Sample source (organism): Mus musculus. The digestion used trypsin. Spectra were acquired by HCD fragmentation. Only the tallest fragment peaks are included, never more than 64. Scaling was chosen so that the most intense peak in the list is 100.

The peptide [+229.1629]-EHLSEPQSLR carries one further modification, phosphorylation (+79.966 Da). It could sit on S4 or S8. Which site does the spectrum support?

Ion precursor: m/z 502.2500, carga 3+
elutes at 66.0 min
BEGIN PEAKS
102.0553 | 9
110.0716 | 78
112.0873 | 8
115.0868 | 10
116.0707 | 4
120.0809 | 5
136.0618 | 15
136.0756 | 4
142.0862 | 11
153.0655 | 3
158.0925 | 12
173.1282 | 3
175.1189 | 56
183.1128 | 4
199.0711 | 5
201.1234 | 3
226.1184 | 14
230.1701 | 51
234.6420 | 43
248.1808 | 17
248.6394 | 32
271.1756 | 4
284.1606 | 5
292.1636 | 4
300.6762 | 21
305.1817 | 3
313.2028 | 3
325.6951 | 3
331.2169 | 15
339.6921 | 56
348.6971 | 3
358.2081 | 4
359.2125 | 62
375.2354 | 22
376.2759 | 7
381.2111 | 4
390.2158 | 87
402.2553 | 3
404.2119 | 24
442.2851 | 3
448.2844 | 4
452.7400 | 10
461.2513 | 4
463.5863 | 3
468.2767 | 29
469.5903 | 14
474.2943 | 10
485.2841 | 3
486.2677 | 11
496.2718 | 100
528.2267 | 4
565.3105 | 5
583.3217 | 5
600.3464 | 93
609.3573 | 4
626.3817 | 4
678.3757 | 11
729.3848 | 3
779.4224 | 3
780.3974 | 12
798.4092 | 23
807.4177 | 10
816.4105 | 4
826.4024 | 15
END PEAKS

Looking at y(5)++ at 300.6762, y(3) at 375.2354 and y(5) at 600.3464, the match is with S4, not with S8. Answer: S4 ([+229.1629]-EHLS[+79.9663]EPQSLR).

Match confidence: near certain, 99%
What each peak is: 175.1189 (y(1)); 375.2354 (y(3)); 600.3464 (y(5)); 300.6762 (y(5)++); 729.3848 (y(6)); 359.2125 (b(1)); 496.2718 (b(2)); 248.6394 (b(2)++); 609.3573 (b(3)); 305.1817 (b(3)++); 158.0925 (y(1)-NH3); 271.1756 (y(2)-NH3); 358.2081 (y(3)-NH3); 485.2841 (y(4)-H2O); 486.2677 (y(4)-NH3); 583.3217 (y(5)-NH3); 292.1636 (y(5)-NH3++); 798.4092 (y(7)-H3PO4); 678.3757 (b(4)-H3PO4); 339.6921 (b(4)-H3PO4++); 807.4177 (b(5)-H3PO4); 404.2119 (b(5)-H3PO4++); 452.7400 (b(6)-H3PO4++); 331.2169 (a(1)); 468.2767 (a(2)); 469.5903 (prec-H3PO4+++); 173.1282 (int. SL-CO); 183.1128 (int. SL-H2O); 201.1234 (int. SL); 226.1184 (int. PQ); 102.0553 (immonium E); 110.0716 (immonium H); 112.0873 (immonium R-NH3); 230.1701 (whole tag)